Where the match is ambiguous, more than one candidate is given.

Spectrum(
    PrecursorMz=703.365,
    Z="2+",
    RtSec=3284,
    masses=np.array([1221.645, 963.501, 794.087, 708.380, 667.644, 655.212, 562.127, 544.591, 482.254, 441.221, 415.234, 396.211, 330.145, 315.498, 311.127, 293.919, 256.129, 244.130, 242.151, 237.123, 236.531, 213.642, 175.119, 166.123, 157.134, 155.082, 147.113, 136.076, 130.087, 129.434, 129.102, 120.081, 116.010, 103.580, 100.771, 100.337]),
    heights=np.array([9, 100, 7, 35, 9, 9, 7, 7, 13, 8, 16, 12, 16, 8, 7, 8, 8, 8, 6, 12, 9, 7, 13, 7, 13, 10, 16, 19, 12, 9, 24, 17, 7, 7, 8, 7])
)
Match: [-17.0265]-QFAIPGTPGLEHR
Estimated probability: 90%
Modified residues: cyclisation to pyroglutamate on the N-terminus
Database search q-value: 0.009
Taxon: Mycobacterium tuberculosis
Precursor neutral mass: 1404.715 Da
Labelled peaks: 120.081 imm F | 155.082 internal-PG | 175.119 y_1 | 256.129 internal-PGT | 330.145 b_3 | 396.211 y_7-H2O++ | 441.221 y_3 | 482.254 y_9++ | 708.380 y_6 | 963.501 y_9

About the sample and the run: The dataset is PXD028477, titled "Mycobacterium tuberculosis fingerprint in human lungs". Species in the dataset: Homo sapiens and Mycobacterium tuberculosis H37Rv. Sample conditions: material: exhaled breath condensate; extract: total protein, trypsin digest. Enzyme used for proteolysis: trypsin. Instrument: Q Exactive HF-X.